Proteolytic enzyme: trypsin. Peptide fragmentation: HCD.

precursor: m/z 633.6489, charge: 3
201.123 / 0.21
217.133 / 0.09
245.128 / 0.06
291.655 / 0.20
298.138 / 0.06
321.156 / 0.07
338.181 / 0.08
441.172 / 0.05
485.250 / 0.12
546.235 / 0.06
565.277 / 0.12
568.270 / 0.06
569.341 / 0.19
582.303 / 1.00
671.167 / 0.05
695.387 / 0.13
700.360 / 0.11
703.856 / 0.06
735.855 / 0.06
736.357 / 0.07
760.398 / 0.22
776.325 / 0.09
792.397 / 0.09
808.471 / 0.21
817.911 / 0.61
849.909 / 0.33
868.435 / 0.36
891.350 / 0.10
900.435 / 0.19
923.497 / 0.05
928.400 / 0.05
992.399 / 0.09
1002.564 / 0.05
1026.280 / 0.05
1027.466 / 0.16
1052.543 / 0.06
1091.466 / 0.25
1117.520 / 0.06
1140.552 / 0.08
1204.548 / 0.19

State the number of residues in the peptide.
It contains 15 residues.

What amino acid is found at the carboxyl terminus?
Arginine, symbol R.

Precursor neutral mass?
1897.925 Da, calculated as (m/z − 1.00728) × 3.

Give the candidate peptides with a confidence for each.
#1 VTDIM[+15.9949]RDEDLLPFYR (99%)

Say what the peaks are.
[(338.18, "y2"), (485.25, "y3"), (582.30, "y4"), (291.66, "y4++"), (695.39, "y5"), (808.47, "y6"), (923.50, "y7"), (1052.54, "y8"), (735.86, "y11++"), (792.40, "y12++"), (849.91, "y13++"), (900.44, "y14++"), (201.12, "b2"), (1091.47, "b9"), (546.24, "b9++"), (1204.55, "b10"), (321.16, "y2-NH3"), (565.28, "y4-NH3"), (703.86, "y11-CH4SO++"), (760.40, "y12-CH4SO++"), (817.91, "y13-CH4SO++"), (868.44, "y14-CH4SO++"), (298.14, "b3-H2O"), (1027.47, "b9-CH4SO"), (1140.55, "b10-CH4SO"), (217.13, "internal PF-CO"), (245.13, "internal PF"), (736.36, "y11++ iso1")]

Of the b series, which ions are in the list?
b2, b9 and b10.

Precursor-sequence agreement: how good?
We calculate m/z 633.6487, so the error is +0.2 ppm.